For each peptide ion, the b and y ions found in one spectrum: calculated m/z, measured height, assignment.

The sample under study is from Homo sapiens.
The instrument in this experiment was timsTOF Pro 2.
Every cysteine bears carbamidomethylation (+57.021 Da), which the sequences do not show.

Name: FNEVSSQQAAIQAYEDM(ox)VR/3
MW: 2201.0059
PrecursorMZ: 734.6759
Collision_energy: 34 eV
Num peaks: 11
421.2228 761 y3
665.2923 354 y5
769.8670 469 y13^2
813.3831 831 y14^2
828.3557 389 y6
856.8990 592 y15^2
899.3928 999 y7
1027.4513 663 y8
1027.9761 911 y18^2
1062.4851 539 b10
1140.5354 371 y9

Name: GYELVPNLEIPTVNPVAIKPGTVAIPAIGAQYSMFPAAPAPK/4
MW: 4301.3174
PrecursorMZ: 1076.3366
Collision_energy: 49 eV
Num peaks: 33
221.0921 263 b2
242.1499 494 y5^2
244.1656 626 y2
326.1949 463 y7^2
350.1347 47 b3
412.2554 436 y4
463.2187 983 b4
483.2926 300 y5
554.3297 458 y6
562.2872 820 b5
651.3824 636 y7
773.3828 247 b7
774.8976 541 y15^2
798.4509 683 y8
858.9425 752 y17^2
886.4669 520 b8
915.4846 342 y18^2
929.4913 463 y9
1015.5095 347 b9
1016.5234 641 y10
1128.5935 531 b10
1152.1359 47 b22^2
1179.5867 683 y11
1237.1887 284 b24^2
1248.6877 999 y25^2
1293.7307 394 b25^2
1307.6453 279 y12
1326.6940 342 b12
1377.7756 342 b27^2
1378.6824 63 y13
1434.3176 331 b28^2
1435.7039 179 y14
1539.3464 479 y31^2

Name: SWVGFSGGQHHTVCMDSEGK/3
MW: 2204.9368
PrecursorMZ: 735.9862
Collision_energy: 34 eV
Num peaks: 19
274.1186 364 b2
373.1870 958 b3
420.2089 670 y4
430.2085 441 b4
535.2358 247 y5
577.2769 317 b5
650.7741 752 y11^2
664.3090 235 b6
666.2763 535 y6
743.3141 535 y13^2
771.8248 353 y14^2
815.3408 723 y15^2
826.3069 270 y7
888.8751 658 y16^2
917.3858 999 y17^2
925.3754 300 y8
966.9200 840 y18^2
1026.4231 388 y9
1163.4819 306 y10

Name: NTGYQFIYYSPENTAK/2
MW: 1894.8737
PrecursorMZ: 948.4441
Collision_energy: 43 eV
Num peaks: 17
273.1194 178 b3
433.2405 245 y4
436.1827 775 b4
562.2831 280 y5
564.2413 525 b5
659.3359 882 y6
711.3097 347 b6
746.3679 270 y7
824.3937 56 b7
909.4312 999 y8
987.4570 280 b8
1072.4945 403 y9
1150.5204 285 b9
1185.5786 224 y10
1237.5524 347 b10
1332.6471 240 y11
1460.7056 51 y12

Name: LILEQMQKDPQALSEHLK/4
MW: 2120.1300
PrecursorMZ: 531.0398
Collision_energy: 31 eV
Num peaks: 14
397.2558 999 y3
469.3021 556 b4
511.7851 522 y9^2
526.2984 397 y4
569.2986 551 y10^2
613.3304 375 y5
726.4145 346 y6
728.4011 307 b6
797.4516 431 y7
891.4462 528 y15^2
925.5101 403 y8
1022.5629 375 y9
1137.5898 204 y10
1265.6848 290 y11

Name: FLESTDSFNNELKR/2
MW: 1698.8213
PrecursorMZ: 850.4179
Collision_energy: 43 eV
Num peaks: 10
303.2139 791 y2
390.2024 989 b3
773.4265 514 y6
920.4948 524 y7
927.4094 999 b8
1007.5269 524 y8
1122.5538 801 y9
1223.6014 524 y10
1310.6335 455 y11
1525.7169 89 b13

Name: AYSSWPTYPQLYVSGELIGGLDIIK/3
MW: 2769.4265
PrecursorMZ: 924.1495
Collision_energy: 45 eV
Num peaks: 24
260.1969 502 y2
373.2809 293 y3
409.1718 453 b4
488.3079 355 y4
595.2511 102 b5
601.3920 475 y5
658.4134 475 y6
692.3038 395 b6
715.4349 999 y7
793.3515 298 b7
828.5189 355 y8
908.0167 440 y17^2
941.6030 369 y9
956.4149 222 b8
989.5484 377 y18^2
1053.4677 218 b9
1070.6456 169 y10
1088.5986 329 y20^2
1127.6670 324 y11
1181.6383 302 y21^2
1214.6991 320 y12
1294.6102 249 b11
1313.7675 146 y13
1476.8308 409 y14

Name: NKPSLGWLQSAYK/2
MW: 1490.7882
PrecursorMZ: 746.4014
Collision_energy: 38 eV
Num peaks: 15
310.1761 456 y2
468.2453 999 y4
540.3140 533 b5
596.3038 368 y5
709.3879 395 y6
783.4148 379 b7
895.4672 241 y7
896.4988 423 b8
952.4887 527 y8
1024.5575 445 b9
1065.5728 274 y9
1152.6047 373 y10
1182.6266 132 b11
1249.6576 933 y11
1345.6899 401 b12

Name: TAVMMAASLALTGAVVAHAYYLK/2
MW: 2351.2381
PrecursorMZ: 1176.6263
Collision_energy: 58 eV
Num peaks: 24
272.1605 677 b3
403.2010 933 b4
423.2602 883 y3
534.2415 495 b5
586.3235 611 y4
605.2786 875 b6
657.3607 660 y5
676.3157 875 b7
763.3477 999 b8
794.4196 768 y6
865.4567 809 y7
876.4318 305 b9
947.4689 669 b10
964.5251 322 y8
1063.5935 537 y9
1134.6306 322 y10
1161.6006 570 b12
1191.6521 74 y11
1218.6221 694 b13
1289.6592 479 b14
1292.6997 314 y12
1405.7838 388 y13
1476.8209 239 y14
1676.9370 438 y16